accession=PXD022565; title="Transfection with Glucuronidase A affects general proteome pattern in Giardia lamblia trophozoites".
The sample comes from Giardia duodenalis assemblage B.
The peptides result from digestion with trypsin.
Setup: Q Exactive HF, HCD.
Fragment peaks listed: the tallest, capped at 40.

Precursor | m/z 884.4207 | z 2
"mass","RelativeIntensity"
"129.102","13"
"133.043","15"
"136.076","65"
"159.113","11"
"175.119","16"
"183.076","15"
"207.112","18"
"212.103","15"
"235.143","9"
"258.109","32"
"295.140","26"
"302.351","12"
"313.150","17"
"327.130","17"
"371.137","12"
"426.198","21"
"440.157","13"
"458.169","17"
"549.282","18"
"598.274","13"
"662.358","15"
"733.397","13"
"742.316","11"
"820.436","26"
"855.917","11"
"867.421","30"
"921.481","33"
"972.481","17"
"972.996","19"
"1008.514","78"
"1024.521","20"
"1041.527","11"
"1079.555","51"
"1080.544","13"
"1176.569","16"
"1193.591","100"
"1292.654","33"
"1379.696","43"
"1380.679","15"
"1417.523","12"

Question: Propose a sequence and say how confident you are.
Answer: EAGMSVNASTSALTMAAR
Reliability: high

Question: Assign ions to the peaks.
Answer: y1 = 175.12; y5 = 549.28; y6 = 662.36; y7 = 733.40; y8 = 820.44; y9 = 921.48; y10 = 1008.51; y11 = 1079.56; y12 = 1193.59; y13 = 1292.65; y14 = 1379.70; b3 = 258.11; y12-NH3 = 1176.57; b2-H2O = 183.08; b4-H2O = 371.14; b5-H2O = 458.17; b8-H2O = 742.32

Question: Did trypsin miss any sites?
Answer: Count: 0.